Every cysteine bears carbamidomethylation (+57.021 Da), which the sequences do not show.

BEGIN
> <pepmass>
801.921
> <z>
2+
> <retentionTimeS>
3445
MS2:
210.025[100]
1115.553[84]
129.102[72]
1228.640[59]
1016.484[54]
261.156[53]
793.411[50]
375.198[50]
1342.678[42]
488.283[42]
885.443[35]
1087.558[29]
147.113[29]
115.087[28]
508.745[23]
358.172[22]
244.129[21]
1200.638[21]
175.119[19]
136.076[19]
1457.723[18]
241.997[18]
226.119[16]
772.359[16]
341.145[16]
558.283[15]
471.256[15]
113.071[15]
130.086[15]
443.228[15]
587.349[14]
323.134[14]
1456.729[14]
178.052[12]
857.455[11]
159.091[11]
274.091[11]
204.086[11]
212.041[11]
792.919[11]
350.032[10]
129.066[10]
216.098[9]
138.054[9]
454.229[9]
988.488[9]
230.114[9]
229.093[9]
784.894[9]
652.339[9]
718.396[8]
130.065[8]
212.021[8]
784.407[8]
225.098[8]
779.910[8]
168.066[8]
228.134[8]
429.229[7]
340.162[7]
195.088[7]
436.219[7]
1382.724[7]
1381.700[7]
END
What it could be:
  TQEREQIMVLNNK | firm, 99%
PTMs: none | Calculated monoisotopic mass: 1601.8195 Da | Cleavages seen: 8 of 12 | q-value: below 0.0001 | Source protein: Keratin, type II cytoskeletal 1b (KRT77, Q7Z794) | Location: 162-174 | Species: Homo sapiens | Neutral mass: 1601.827 Da
Peak identities:
147.113 → y1
261.156 → y2
375.198 → y3
488.283 → y4
587.349 → y5
718.396 → y6
230.114 → b2
772.359 → b6
885.443 → b7
443.228 → b7++
1016.484 → b8
508.745 → b8++
1115.553 → b9
558.283 → b9++
1228.640 → b10
1342.678 → b11
1456.729 → b12
129.102 → y1-H2O
130.086 → y1-NH3
244.129 → y2-NH3
358.172 → y3-NH3
471.256 → y4-NH3
341.145 → b3-H2O
857.455 → a7
988.488 → a8
1087.558 → a9
1200.638 → a10
792.919 → p-H2O++
793.411 → p-NH3++
228.134 → int(LN)
229.093 → int(NN)
1457.723 → b12 iso1

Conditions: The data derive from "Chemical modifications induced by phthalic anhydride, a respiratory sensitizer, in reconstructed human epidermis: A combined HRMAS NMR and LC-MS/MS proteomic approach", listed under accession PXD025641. The sample originates from Homo sapiens. Sample details: material: reconstructed human epidermis. Digestion was done with trypsin. MS instrument: Q Exactive HF.